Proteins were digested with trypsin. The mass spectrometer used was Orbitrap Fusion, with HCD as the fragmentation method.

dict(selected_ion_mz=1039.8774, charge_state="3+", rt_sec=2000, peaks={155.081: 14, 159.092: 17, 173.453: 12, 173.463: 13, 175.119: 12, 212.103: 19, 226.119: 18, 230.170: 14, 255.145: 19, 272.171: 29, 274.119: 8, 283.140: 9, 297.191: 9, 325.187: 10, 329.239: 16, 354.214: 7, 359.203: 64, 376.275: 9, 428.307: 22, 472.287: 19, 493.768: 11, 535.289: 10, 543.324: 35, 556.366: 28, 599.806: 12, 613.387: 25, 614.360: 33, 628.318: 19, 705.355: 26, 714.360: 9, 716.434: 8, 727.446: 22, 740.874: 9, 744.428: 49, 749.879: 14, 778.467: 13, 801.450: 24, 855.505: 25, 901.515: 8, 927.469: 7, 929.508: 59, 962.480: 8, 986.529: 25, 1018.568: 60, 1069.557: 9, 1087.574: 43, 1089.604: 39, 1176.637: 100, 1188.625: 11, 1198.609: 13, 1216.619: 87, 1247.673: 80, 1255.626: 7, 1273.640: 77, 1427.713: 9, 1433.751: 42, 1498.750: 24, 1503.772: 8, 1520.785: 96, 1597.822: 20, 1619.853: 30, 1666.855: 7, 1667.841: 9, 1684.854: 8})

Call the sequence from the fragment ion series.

The 3+ precursor ion, m/z 1039.8774, has neutral mass 3116.610 Da.

y series, C-terminal residue first, counted from water plus a proton (19.018):
y1 175.119: +156.101 = R
y2 272.171: +97.052 = P
y3 359.203: +87.032 = S
y4 472.287: +113.084 = L/I
y5 543.324: +71.037 = A
y6 614.360: +71.036 = A
y7 727.446: +113.086 = L/I
y8 855.505: +128.059 = Q
y9 1018.568: +163.063 = Y
y10 1089.604: +71.036 = A
y11 1176.637: +87.033 = S
y12 1247.673: +71.036 = A
y13 1433.751: +186.078 = W
y14 1520.785: +87.034 = S
y15 1619.853: +99.068 = V
Subtracting the last y ion from MH+: 1497.76 = an unassigned stretch

b-ion series, N-terminus onward, starting at 1.007 (a proton):
b1 329.239: +328.232 = V with the terminal +229.16
b2 428.307: +99.068 = V
b3 556.366: +128.059 = Q
b4 613.387: +57.021 = G
b5 744.428: +131.041 = M
b6 801.450: +57.022 = G
b7 929.508: +128.058 = Q
b8 986.529: +57.021 = G
b9 1087.574: +101.045 = T
b10 1216.619: +129.045 = E
b11 1273.640: +57.021 = G
b13 1427.713: +154.073 = a gap that may be G + P (this step gives no order)
b14 1498.750: +71.037 = A
b15 1597.822: +99.072 = V
b16 1684.854: +87.032 = S

That gives (tmt)-VVQGMGQGTEG[154.073]AVSWASAYQLAALSPR; these steps do not settle the rest. L is written for L/I.

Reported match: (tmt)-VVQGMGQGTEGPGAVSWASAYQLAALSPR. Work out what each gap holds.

PG accounts for the 154.073 gap (calc. 154.074).
The peptide's calculated mass is 3116.592 Da.

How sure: 99%
Fragment ions:
155.081	int. GP
159.092	immonium W
175.119	y1
212.103	int. GPG
226.119	int. PGA
230.170	tag ion
255.145	y2-NH3
272.171	y2
274.119	int. SW
283.140	int. GPGA
325.187	int. PGAV
329.239	b1
359.203	y3
428.307	b2
472.287	y4
543.324	y5
556.366	b3
613.387	b4
614.360	y6
716.434	a5
727.446	y7
744.428	b5
801.450	b6
855.505	y8
901.515	a7
929.508	b7
986.529	b8
1018.568	y9
1069.557	b9-H2O
1087.574	b9
1089.604	y10
1176.637	y11
1188.625	a10
1198.609	b10-H2O
1216.619	b10
1247.673	y12
1255.626	b11-H2O
1273.640	b11
1427.713	b13
1433.751	y13
1498.750	b14
1520.785	y14
1597.822	b15
1619.853	y15
1666.855	b16-H2O
1684.854	b16